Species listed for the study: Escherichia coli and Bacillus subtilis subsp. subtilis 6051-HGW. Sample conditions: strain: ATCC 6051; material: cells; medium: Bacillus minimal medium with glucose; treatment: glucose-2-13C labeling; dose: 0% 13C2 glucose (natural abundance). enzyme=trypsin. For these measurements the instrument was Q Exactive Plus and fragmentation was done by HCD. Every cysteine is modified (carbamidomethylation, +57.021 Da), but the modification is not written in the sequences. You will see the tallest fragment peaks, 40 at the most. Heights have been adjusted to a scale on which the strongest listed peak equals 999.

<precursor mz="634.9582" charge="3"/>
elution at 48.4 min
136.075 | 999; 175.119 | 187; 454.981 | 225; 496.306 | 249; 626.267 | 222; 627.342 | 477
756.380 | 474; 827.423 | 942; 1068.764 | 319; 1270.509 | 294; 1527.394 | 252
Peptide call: MASHAQGTYEAEMALHR (prob. 0.90)
Modified residues: none | Error: +0.8 ppm | Explained intensity: 77% | Bond coverage: 6 of 16 | Measured neutral mass: 1901.853 Da | Residues whose order the peaks leave open: M1-Q6, G7-E10, A14-H16
Fragment annotation:
ion	m/z
imm(Y)	136.08
y1	175.12
y4	496.31
b6	626.27
y5	627.34
y6	756.38
y7	827.42